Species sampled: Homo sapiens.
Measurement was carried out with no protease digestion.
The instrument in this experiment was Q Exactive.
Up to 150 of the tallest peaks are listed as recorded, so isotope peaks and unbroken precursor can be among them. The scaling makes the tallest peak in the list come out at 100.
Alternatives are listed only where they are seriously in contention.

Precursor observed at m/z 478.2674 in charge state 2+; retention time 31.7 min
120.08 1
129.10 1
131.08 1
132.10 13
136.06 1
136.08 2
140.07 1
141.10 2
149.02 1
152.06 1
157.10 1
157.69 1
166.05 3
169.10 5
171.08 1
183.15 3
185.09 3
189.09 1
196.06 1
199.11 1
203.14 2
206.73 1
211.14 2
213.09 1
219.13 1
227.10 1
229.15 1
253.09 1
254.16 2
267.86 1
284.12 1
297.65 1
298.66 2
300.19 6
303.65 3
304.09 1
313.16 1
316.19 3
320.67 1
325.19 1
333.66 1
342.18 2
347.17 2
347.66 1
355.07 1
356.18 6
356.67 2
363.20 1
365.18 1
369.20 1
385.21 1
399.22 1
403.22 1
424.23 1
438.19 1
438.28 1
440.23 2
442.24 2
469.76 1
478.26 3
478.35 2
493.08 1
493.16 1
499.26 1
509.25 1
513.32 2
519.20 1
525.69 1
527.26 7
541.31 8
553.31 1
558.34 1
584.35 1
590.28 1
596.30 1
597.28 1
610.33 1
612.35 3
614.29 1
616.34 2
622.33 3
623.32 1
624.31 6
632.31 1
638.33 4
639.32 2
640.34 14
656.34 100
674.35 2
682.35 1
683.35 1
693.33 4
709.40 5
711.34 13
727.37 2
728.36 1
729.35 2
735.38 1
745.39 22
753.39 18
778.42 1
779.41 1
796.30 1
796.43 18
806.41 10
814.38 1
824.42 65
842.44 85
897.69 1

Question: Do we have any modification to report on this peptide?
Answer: Negative.

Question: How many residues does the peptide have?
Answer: 9 residues long.

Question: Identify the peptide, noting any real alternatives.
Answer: LPARDSPSL
Confidence in the match: 0.99

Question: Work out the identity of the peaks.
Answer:
y1: 132.10
y2: 219.13
y3: 316.19
y4: 403.22
y6: 674.35
y7: 745.39
y8: 842.44
b2: 211.14
b4: 438.28
b5: 553.31
b6: 640.34
b6^2+: 320.67
b7^2+: 369.20
b8: 824.42
y6-H2O: 656.34
y7-H2O: 727.37
y7-NH3: 728.36
b6-H2O: 622.33
b6-NH3: 623.32
b8-H2O: 806.41
a2: 183.15
a6: 612.35
a8: 796.43
precursor^2+: 478.26
int PA-CO: 141.10
int SP-CO: 157.10
int PA: 169.10
int SP: 185.09
int PARD: 440.23
int PARDS: 527.26
int PARDSP: 624.31

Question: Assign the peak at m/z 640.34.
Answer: m/z 640.34 is due to b6, that is, the first 6 residues (LPARDS), charge 1+.

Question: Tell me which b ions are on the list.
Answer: b2, b4, b5, b6, b7 and b8.

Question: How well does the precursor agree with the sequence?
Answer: A theoretical m/z of 478.2640 puts the error at +7.1 ppm.